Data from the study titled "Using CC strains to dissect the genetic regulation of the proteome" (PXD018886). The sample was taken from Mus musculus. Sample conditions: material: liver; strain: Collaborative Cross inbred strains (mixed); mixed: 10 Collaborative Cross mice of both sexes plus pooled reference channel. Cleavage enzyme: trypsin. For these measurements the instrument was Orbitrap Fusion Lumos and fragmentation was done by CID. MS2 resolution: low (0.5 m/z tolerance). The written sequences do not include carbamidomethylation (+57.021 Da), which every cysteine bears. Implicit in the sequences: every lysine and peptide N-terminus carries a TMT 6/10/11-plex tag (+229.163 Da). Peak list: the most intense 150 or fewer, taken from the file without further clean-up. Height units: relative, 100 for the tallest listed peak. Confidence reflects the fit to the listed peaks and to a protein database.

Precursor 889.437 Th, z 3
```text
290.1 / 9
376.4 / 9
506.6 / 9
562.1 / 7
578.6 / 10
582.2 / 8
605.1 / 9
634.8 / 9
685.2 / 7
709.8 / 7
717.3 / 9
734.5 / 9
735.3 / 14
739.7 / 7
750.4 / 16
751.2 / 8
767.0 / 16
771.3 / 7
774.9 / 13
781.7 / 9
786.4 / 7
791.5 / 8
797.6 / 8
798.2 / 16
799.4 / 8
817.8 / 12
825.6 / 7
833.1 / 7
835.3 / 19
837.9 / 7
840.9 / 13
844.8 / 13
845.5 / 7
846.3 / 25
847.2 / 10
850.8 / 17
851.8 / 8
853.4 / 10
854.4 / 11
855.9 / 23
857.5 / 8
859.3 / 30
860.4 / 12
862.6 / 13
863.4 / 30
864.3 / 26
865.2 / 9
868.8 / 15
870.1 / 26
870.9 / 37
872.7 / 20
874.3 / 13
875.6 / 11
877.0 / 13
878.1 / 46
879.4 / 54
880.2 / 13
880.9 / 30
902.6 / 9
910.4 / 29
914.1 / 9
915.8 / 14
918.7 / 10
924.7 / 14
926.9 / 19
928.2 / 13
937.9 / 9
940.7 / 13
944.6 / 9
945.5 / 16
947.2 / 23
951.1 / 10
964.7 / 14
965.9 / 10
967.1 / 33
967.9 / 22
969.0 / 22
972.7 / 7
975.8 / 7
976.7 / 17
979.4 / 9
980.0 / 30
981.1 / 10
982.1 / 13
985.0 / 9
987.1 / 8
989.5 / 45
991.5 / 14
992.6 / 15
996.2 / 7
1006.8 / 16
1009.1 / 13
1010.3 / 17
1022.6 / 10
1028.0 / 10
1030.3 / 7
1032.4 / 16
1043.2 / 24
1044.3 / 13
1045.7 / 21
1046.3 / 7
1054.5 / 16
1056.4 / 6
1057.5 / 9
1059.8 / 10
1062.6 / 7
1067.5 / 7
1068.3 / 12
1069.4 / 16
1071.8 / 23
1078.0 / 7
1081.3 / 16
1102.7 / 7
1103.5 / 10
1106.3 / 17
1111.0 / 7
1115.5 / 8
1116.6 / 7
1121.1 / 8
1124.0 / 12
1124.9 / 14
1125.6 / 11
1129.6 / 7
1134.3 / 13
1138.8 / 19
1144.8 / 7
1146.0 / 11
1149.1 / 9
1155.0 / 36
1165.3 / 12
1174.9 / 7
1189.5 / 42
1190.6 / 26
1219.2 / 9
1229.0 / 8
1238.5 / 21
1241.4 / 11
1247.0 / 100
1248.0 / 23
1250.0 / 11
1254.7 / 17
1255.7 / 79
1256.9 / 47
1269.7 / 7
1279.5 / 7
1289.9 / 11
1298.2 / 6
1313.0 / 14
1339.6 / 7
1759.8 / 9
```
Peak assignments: -
Candidate: no peptide assigned
Measured neutral mass: 2665.289 Da